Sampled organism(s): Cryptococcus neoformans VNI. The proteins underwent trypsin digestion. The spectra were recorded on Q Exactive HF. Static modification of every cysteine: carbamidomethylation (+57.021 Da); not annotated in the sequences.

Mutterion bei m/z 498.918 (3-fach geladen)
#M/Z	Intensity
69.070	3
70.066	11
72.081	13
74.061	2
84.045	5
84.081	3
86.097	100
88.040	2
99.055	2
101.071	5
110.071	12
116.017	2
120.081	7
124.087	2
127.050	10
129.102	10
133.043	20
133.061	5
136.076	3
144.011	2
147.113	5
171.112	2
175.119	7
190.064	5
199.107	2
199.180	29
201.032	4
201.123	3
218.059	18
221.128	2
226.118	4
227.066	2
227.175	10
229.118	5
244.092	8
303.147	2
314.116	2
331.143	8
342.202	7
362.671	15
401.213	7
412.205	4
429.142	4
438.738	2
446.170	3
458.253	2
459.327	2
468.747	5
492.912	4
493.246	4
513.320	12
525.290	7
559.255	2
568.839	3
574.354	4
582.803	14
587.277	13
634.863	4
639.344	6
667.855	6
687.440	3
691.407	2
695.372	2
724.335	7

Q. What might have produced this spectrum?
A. CGLDLLVHGEPER [0.99]

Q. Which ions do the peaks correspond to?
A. 175.119 is y1, 401.213 is y3, 587.277 is y5, 724.335 is y6, 362.671 is y6²⁺, 412.205 is y7²⁺, 468.747 is y8²⁺, 525.290 is y9²⁺, 582.803 is y10²⁺, 639.344 is y11²⁺, 667.855 is y12²⁺, 218.059 is b2, 331.143 is b3, 446.170 is b4, 559.255 is b5, 133.043 is a1, 190.064 is a2, 303.147 is a3, 492.912 is precursor-H2O³⁺, 493.246 is precursor-NH3³⁺, 171.112 is internal GL, 201.123 is internal LD-CO, 229.118 is internal LD, 70.066 is immonium P, 72.081 is immonium V, 84.045 is immonium E-H2O, 86.097 is immonium L/I, 88.040 is immonium D, 110.071 is immonium H
Likely also present: IIDQPQIIDIAKK [z=3] - 147.113 is y1, 227.175 is b2, 342.202 is b3, 459.327 is y4, 574.354 is y5, 687.440 is y6, 695.372 is b6